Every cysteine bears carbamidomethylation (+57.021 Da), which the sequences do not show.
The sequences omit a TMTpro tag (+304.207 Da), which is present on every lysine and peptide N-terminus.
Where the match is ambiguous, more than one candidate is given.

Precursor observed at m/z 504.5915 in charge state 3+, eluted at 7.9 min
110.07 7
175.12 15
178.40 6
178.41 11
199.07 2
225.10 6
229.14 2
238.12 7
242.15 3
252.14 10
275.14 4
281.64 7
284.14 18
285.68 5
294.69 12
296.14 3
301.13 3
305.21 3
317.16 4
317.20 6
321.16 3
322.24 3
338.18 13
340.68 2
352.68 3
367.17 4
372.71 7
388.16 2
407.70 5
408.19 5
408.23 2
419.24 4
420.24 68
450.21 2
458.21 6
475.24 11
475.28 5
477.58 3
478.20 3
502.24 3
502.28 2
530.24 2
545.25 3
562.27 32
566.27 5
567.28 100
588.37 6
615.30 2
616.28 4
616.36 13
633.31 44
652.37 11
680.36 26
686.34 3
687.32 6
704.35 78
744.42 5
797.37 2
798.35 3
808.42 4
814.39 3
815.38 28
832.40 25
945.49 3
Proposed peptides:
#1 DM[Oxidation]LQAASHYR, confident, 99%
Precursor error: +0.2 ppm | Intensity explained: 81% | Backbone bonds with an ion: 9 of 9 | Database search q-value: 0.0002 | Measured neutral mass: 1510.753 Da | Order not shown by the fragments: none
Fragment ions:
y(1) +R 175.12
y(2) +Y 338.18
y(3) +H 475.24
y(3)++ 238.12
y(4) +S 562.27
y(4)++ 281.64
y(5) +A 633.31
y(5)++ 317.16
y(6) +A 704.35
y(6)++ 352.68
y(7) +Q 832.40
y(8) +L 945.49
b(1) +D 420.24
b(2) +M[Oxidation] 567.28
b(3) +L 680.36
b(4) +Q 808.42
y(2)-NH3 321.16
y(3)-NH3 458.21
y(4)-NH3 545.25
y(5)-H2O 615.30
y(5)-NH3 616.28
y(6)-H2O 686.34
y(6)-NH3 687.32
y(7)-H2O 814.39
y(7)-NH3 815.38
y(7)-H2O++ 407.70
y(7)-NH3++ 408.19
b(3)-CH4SO 616.36
b(4)-CH4SO 744.42
a(3) 652.37
SH internal 225.10
LQ internal 242.15
ASH internal 296.14
HY internal 301.13
AASH internal 367.17
SHY internal 388.16
H immonium 110.07
intact tag 305.21

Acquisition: Sample organism: Homo sapiens. Cells lysed in 8 M urea/EPPS, reduced (TCEP), alkylated (iodoacetamide), methanol-chloroform precipitated, trypsin digested, TMT labelled and fractionated; analysed on Orbitrap Fusion Lumos. Protease: trypsin. Run on Orbitrap Fusion Lumos, fragmented with HCD.